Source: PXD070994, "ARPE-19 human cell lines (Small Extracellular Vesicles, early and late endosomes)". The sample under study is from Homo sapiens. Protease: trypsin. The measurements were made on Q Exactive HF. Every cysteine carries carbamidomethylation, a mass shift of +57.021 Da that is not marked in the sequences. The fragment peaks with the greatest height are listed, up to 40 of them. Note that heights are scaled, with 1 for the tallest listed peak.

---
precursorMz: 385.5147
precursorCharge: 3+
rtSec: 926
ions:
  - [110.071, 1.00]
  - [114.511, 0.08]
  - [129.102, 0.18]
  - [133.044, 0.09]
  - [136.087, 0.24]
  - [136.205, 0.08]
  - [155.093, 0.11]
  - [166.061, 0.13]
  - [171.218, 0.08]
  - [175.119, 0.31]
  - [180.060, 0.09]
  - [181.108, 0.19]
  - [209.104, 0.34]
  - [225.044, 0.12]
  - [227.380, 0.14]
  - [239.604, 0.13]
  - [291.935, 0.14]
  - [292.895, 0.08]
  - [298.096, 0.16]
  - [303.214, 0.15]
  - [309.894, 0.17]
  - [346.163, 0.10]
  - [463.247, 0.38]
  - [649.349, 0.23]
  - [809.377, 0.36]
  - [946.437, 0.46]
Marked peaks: imm H = 110.07, y7 = 946.44, y3 = 463.25, y6 = 809.38, b2 = 209.10, y1 = 175.12, y5 = 649.35, a2 = 181.11, int(HC) = 298.10, y2 = 303.21, b3 = 346.16, imm C(cam) = 133.04
Match: AHHCSVCKR 0.99
Mods: only the fixed ones
Calculated monoisotopic mass: 1153.5233 Da
Precursor error: -0.9 ppm
Cleavages seen: 6 of 8
Organism: Homo sapiens
Neutral mass: 1153.522 Da
Residues whose order the peaks leave open: A1-H2, S5-V6